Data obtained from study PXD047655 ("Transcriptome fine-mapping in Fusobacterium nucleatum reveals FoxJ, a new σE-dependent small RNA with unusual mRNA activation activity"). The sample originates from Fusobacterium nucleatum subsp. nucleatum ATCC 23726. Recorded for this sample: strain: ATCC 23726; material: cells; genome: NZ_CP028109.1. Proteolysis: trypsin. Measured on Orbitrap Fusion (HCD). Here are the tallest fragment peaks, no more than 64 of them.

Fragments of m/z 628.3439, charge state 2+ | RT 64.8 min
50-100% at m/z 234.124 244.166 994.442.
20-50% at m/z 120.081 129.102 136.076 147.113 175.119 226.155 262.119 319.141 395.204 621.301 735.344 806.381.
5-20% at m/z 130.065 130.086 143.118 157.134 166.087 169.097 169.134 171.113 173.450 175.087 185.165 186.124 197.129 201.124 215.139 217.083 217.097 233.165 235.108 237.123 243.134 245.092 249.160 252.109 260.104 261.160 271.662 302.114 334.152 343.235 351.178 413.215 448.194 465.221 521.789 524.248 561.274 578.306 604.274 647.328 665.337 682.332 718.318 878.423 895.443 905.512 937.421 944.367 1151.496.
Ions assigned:
- y2, 244.17
- immonium F, 120.08
- y1-H2O, 129.10
- y1, 147.11
- y2-H2O, 226.16
- b3, 351.18
- y1-NH3, 130.09
- b8-H2O, 895.44
- b5, 578.31
- b4, 465.22
- y3, 343.24
- y9++, 521.79
- y8, 905.51
- b5-NH3, 561.27
- b6, 665.34
- a2, 186.12
- b4-NH3, 448.19
- b6-H2O, 647.33
- b3-NH3, 334.15
Top hit: VNHNLSFTVPK (0.99)
Modifications: none | Elemental formula: C57H90N16O16 | Bonds covered: 8 of 10 | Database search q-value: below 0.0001 | Protein's organism: Fusobacterium nucleatum | Precursor neutral mass: 1254.673 Da | Residues whose order the peaks leave open: V1-N2, F7-T8
Another precursor seems to contribute: NFGMANPEGYR [z=2] - y1 175.12, b2 262.12, b3 319.14, y3 395.20, y4 524.25, y5 621.30, y6 735.34, y7 806.38, y8 937.42, y9 994.44